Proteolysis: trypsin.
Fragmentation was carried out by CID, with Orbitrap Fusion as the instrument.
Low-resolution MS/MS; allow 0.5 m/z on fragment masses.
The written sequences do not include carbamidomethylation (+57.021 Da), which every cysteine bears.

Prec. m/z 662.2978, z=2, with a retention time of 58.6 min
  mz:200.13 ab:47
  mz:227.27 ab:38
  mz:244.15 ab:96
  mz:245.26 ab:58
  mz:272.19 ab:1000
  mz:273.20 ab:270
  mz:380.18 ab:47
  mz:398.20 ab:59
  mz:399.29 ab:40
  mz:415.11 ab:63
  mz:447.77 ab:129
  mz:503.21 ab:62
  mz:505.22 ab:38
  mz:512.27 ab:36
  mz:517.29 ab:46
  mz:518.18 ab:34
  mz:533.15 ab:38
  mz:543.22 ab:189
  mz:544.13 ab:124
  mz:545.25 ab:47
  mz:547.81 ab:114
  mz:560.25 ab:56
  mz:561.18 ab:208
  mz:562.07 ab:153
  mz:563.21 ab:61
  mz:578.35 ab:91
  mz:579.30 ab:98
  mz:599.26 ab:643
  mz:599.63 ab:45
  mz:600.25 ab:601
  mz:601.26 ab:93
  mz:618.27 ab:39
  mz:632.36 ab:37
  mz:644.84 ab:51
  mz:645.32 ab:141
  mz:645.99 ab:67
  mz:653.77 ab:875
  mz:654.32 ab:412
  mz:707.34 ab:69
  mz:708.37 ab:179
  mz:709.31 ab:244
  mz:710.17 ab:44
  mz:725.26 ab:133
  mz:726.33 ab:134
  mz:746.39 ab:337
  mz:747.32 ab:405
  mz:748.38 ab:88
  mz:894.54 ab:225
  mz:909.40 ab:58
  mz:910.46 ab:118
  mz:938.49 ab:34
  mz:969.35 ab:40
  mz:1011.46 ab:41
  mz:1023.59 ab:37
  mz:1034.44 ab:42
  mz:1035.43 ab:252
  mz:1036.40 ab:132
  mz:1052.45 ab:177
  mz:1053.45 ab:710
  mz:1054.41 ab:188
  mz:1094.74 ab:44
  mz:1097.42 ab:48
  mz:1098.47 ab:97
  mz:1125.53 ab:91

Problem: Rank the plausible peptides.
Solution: QANTYFPDDPR
Probability: 99%

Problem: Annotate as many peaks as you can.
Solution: b2 = 200.13; y2 = 272.19; b4-NH3 = 398.20; b4 = 415.11; b5-H2O = 560.25; b5-NH3 = 561.18; b5 = 578.35; y5 = 599.26; precursor-H2O++ = 653.77; b6-H2O = 707.34; b6-NH3 = 708.37; b6 = 725.26; y6 = 746.39; b9-H2O = 1034.44; b9-NH3 = 1035.43; b9-NH3 13C = 1036.40; b9 = 1052.45

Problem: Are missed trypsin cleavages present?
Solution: None were missed.

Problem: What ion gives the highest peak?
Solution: Peak at m/z 272.19, assigned y2: the last 2 residues (PR), charge 1+.

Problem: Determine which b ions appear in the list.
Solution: b2, b4, b5, b6 and b9.